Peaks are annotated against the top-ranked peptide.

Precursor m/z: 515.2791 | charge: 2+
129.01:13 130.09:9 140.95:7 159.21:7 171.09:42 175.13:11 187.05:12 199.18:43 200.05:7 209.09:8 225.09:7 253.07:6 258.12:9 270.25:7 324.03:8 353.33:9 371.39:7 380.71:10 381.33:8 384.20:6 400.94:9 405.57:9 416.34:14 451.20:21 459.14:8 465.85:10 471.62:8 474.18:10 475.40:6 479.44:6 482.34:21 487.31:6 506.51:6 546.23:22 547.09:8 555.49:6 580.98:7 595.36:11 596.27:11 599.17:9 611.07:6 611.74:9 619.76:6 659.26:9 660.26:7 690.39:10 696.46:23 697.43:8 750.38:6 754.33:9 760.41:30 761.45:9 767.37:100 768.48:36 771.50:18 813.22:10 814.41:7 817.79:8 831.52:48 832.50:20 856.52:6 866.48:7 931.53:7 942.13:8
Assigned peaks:
171.09 → a2
175.13 → y1
199.18 → b2
270.25 → b3
353.33 → b4-H2O
371.39 → b4
380.71 → y6++
416.34 → y7++
459.14 → y3
465.85 → y8++
546.23 → y4
547.09 → y4 iso1
659.26 → y5
690.39 → b7-H2O
760.41 → y6
761.45 → y6 iso1
831.52 → y7
832.50 → y7 iso1
Ranking:
#1 VVATISHM(+15.99)R, probability 0.99
Chemical formula: C43H76N14O13S; Calculated mass: 1028.5437 Da; Share of listed intensity explained: 37%; Bond coverage: 7 of 8; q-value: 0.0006; Observed mass: 1028.544 Da; Stretches of unproven order: H7-M8

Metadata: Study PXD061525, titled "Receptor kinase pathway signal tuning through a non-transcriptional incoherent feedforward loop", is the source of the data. Organism: Arabidopsis thaliana. Experimental condition: treatment: CLE45 peptide; material: roots; dose: 20 nM; time: 3 h treatment; extract: anti-GFP immunoprecipitate, gel lane 15-250 kDa. Digestion of the proteins employed trypsin. MS used: Orbitrap Fusion. Low-resolution MS/MS; allow 0.5 m/z on fragment masses.